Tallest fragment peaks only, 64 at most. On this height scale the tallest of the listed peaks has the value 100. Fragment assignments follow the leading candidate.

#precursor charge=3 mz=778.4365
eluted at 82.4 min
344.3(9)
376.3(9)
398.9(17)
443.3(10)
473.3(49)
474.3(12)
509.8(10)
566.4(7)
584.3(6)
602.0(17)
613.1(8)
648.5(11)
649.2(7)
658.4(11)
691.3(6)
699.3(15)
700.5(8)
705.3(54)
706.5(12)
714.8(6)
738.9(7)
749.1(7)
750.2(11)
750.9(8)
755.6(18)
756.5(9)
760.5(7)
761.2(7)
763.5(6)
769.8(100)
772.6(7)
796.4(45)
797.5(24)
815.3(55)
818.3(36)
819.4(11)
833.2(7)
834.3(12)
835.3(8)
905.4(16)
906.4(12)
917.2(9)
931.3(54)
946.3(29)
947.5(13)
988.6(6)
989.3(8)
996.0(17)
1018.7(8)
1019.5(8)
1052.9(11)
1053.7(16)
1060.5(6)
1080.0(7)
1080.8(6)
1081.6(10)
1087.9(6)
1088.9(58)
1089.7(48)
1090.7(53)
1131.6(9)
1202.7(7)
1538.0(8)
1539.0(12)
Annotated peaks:
- 376.3: y1
- 473.3: y2
- 699.3: y4
- 796.4: y5
- 398.9: y5^2
- 947.5: y6
- 1060.5: y7
- 658.4: y10^2
- 714.8: y11^2
- 750.2: y12^2
- 815.3: y13^2
- 946.3: y15^2
- 996.0: y16^2
- 443.3: b2
- 705.3: b4
- 834.3: b5
- 905.4: b6
- 1018.7: b7
- 509.8: b7^2
- 769.8: b12^2
- 818.3: b13^2
- 931.3: b15^2
- 584.3: y3-H2O
- 760.5: b12-H2O^2
- 602.0: y9^2 or b9^2
- 1131.6: y8 or b8
- 772.6: parent-H2O^3
- 474.3: y2 isotope
- 797.5: y5 isotope
- 835.3: b5 isotope
Match: [TMT6plex]-NVFDEAILAALEPPEPK[TMT6plex], carrying a sodium ion in place of a proton (+21.982 Da) at an undetermined site, probability 90%
Source protein: Cell division control protein 42 homolog (CDC42, P60953); Location: 167-183; Protein's organism: Homo sapiens

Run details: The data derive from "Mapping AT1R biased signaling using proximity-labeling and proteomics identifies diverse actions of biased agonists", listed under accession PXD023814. Biological source: Homo sapiens. Doxycycline-induced AT1R-APEX cells, biotin-phenol/H2O2 labeling, TCA precipitation, streptavidin enrichment, LysC/trypsin on-bead digestion, SL-TMT labeling and pooling, Sep-Pak C18; Orbitrap Fusion / Fusion Lumos LC-MS/MS. Sample details: material: cells (streptavidin-enriched proximity-labeled proteins); genotype: doxycycline-inducible AT1R-APEX overexpression; extract: biotin-streptavidin enrichment; method: TMT multiplexed labeling, Orbitrap. The digesting enzyme was trypsin. The fragmentation method was CID. Low-resolution MS/MS; allow 0.5 m/z on fragment masses.